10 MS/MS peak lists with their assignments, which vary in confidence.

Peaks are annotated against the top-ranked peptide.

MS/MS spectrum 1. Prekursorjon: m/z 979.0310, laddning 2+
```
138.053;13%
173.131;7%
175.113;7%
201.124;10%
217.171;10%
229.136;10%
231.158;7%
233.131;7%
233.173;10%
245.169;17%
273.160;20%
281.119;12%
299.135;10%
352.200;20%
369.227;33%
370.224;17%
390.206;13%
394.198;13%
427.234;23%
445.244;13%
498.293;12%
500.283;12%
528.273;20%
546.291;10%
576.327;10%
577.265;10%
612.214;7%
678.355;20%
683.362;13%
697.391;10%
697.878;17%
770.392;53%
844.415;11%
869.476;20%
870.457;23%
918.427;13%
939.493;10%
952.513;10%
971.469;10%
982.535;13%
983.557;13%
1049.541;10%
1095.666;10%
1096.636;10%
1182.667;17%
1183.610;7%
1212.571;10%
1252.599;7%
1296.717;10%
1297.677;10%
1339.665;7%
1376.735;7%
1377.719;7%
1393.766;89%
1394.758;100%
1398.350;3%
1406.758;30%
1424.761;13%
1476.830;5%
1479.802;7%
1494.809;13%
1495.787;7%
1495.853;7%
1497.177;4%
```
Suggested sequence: unidentified

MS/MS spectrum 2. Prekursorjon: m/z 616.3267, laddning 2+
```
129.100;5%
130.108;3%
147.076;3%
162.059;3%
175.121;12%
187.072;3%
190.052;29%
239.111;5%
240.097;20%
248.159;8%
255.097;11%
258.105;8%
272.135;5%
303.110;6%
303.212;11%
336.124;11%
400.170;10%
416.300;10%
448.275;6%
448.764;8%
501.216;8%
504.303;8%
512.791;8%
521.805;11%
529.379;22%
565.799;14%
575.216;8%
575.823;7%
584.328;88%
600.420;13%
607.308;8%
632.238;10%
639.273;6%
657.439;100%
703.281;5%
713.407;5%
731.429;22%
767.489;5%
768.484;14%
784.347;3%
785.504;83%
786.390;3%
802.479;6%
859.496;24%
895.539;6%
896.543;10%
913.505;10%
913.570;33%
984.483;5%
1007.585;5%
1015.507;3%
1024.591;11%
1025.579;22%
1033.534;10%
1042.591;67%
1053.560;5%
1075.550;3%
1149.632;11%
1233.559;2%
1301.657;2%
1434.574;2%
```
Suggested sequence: unassigned

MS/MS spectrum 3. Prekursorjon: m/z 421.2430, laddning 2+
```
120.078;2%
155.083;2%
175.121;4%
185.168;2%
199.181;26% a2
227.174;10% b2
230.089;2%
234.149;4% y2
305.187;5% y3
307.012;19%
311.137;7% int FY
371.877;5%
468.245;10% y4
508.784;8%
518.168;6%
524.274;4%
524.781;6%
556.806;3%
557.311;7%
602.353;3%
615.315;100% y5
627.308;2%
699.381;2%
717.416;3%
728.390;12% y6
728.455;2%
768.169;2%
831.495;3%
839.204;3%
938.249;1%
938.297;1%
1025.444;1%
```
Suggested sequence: LIFYASK
Certainty: 90%
Alternative assignments: none

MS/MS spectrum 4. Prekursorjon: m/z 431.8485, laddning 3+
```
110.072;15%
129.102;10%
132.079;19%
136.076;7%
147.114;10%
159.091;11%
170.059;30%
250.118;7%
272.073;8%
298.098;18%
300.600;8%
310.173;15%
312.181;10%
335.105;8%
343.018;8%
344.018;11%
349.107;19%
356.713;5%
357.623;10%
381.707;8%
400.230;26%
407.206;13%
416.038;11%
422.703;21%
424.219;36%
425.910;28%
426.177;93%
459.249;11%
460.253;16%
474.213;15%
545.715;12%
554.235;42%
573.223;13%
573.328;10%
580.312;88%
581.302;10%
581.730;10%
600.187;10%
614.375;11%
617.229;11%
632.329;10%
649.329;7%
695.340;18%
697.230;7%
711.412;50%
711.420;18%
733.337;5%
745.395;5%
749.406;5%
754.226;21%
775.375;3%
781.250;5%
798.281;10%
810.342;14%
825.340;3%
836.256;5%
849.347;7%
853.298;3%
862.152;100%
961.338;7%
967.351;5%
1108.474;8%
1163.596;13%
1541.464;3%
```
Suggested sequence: no reliable match

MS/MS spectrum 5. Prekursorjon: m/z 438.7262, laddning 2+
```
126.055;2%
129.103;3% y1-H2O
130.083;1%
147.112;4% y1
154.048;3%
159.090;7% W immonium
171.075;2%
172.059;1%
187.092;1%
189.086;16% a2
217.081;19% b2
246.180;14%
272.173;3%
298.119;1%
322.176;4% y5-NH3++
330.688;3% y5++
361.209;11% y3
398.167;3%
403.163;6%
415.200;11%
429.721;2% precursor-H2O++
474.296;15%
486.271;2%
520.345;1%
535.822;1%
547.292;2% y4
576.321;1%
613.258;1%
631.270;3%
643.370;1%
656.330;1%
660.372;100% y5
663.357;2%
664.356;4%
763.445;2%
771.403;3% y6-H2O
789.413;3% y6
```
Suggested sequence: SELWVDK
Certainty: 65%
Alternative assignments: SELWDVK (confidence 15%)

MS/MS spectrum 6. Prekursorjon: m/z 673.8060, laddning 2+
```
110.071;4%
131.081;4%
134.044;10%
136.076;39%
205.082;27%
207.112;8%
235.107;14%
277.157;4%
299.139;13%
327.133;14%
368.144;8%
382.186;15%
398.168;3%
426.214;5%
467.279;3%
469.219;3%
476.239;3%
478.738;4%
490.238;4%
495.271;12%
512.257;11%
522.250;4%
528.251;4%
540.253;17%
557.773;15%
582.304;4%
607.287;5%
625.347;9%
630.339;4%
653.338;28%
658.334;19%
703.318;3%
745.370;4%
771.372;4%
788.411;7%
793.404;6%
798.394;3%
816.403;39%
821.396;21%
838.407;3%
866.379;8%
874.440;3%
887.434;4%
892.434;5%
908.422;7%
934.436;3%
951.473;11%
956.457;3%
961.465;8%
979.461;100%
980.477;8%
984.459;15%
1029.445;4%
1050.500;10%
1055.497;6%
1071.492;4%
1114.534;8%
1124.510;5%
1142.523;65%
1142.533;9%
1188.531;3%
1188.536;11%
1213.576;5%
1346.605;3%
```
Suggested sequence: no confident match

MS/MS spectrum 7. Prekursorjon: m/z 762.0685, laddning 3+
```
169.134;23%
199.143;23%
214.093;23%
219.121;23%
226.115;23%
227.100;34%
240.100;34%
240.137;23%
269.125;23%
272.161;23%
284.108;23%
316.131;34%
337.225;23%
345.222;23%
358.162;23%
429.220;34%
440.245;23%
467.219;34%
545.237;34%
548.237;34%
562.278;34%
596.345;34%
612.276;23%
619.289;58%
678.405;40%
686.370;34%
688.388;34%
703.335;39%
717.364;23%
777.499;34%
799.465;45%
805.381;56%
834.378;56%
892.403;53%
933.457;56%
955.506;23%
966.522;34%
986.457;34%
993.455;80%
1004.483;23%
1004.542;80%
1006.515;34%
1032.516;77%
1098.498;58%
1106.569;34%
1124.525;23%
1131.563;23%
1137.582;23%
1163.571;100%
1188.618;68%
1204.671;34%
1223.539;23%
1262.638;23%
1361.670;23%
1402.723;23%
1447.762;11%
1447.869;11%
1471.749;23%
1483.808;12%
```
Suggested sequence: none found

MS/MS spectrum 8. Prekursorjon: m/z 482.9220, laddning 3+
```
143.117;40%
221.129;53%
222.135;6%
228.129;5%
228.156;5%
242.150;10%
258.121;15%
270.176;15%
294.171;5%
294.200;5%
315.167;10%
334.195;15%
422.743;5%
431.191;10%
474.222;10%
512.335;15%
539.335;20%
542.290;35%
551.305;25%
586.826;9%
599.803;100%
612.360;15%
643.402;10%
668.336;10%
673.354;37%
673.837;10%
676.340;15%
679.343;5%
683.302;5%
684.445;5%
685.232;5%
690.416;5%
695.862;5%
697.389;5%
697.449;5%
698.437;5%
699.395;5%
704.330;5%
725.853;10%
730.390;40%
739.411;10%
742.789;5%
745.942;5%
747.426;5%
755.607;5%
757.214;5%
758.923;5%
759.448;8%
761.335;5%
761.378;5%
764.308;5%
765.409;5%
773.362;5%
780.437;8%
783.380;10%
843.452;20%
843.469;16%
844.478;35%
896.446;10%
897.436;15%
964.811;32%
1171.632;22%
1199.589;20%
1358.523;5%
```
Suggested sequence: unassigned

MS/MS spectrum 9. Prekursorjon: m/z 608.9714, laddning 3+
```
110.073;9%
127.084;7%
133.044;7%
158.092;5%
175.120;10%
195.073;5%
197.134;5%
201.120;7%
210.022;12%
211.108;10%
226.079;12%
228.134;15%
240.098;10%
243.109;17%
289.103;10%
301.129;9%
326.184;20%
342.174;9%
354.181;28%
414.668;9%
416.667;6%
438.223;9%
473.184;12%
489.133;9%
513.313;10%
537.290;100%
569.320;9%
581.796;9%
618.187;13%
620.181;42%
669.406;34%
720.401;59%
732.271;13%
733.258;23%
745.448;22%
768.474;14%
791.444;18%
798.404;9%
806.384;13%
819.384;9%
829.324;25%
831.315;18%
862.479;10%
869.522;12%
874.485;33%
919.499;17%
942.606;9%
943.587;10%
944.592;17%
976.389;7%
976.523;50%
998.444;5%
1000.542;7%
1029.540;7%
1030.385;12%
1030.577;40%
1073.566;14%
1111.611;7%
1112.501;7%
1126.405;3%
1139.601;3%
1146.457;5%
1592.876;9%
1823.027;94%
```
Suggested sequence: no confident match

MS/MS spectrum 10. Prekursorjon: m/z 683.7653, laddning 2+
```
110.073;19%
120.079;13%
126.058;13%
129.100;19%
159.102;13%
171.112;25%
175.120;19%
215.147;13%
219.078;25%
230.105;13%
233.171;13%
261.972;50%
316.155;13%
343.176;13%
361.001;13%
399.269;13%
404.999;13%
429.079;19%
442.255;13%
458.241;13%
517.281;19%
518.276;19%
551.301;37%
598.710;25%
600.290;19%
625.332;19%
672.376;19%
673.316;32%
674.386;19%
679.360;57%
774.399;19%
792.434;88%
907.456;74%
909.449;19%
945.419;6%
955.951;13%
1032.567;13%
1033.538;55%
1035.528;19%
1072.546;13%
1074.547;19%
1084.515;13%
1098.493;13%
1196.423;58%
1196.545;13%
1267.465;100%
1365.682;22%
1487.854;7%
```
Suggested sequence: not identified

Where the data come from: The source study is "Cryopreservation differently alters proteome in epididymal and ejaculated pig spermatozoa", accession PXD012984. The sample was prepared from Sus scrofa domesticus. Sperm pellets extracted in urea/thiourea/CHAPS buffer, cleaned by 1D SDS-PAGE, in-gel trypsin digestion; nanoLC C18 180 min gradient on TripleTOF 5600, data-dependent acquisition for the spectral library and SWATH for quantification. The sample: material: spermatozoa. The enzyme used for digestion was trypsin. The measurements were made on TripleTOF 5600.